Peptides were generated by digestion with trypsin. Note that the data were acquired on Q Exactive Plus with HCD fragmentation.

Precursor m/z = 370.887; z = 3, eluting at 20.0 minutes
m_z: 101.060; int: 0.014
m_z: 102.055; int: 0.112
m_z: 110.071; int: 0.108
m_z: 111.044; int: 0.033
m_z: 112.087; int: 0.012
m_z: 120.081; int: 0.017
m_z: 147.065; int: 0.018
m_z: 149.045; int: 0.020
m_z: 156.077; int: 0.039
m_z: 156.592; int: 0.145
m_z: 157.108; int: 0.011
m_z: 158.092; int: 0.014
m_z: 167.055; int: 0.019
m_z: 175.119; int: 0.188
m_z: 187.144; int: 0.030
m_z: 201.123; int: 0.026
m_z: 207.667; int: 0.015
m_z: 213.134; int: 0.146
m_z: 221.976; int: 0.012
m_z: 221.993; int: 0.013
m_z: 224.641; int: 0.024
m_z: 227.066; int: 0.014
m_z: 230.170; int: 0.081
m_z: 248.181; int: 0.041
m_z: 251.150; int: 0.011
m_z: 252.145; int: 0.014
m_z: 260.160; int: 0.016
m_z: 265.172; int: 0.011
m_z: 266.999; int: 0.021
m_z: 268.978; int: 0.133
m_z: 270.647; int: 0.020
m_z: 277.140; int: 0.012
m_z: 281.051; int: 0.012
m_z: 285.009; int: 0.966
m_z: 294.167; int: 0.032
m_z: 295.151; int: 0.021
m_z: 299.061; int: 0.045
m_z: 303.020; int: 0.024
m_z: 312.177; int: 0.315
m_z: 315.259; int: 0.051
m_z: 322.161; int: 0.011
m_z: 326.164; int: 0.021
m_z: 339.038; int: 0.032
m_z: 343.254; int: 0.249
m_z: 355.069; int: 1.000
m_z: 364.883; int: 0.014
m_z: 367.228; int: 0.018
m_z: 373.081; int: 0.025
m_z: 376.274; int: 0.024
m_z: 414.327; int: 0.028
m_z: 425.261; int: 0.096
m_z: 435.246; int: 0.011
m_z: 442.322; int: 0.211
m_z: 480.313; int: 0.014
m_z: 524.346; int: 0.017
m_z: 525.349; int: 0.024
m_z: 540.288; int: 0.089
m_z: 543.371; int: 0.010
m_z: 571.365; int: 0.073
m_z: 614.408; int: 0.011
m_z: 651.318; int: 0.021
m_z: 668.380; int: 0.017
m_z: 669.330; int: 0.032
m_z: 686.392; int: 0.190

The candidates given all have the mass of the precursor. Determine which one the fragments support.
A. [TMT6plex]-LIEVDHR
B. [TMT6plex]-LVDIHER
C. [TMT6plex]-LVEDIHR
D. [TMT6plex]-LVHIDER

The peptide is [TMT6plex]-LVEDIHR (C). The number of matched b and y ions is 4 for A, 4 for B, 12 for C and 4 for D.

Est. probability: 99%
Explained peaks: imm E = 102.055; imm H = 110.071; imm R-NH3 = 112.087; y2^2 = 156.592; y1-H2O = 157.108; y1-NH3 = 158.092; y1 = 175.119; y3^2 = 213.134; whole tag = 230.170; internal-IH = 251.150; y4^2 = 270.647; y2-H2O = 294.167; y2-NH3 = 295.151; y2 = 312.177; a1 = 315.259; y5-H2O^2 = 326.164; b1 = 343.254; precursor-H2O^3 = 364.883; a2 = 414.327; y3 = 425.261; b2 = 442.322; y4 = 540.288; a3 = 543.371; b3 = 571.365; y5-H2O = 651.318; b4-H2O = 668.380; y5 = 669.330; b4 = 686.392